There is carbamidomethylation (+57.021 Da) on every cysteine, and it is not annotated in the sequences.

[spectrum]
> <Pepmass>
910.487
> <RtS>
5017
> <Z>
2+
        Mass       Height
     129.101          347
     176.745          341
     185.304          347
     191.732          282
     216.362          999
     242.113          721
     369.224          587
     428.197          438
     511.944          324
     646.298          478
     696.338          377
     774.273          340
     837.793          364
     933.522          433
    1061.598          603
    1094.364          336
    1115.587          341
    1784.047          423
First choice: (ac)-AQWFAIQHISLNPPR
Chance of being right: 40%
Neutral mass: 1818.959 Da
What each peak is: 242.113: b2, 369.224: y3, 428.197: b3, 646.298: b5, 933.522: y8, 1061.598: y9

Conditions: The sample is from Homo sapiens. The sample: material: wound fluid; clinical group: fingertip amputation wound; treatment: silicone finger cap. Digestion enzyme: trypsin. For these measurements the instrument was Q Exactive HF.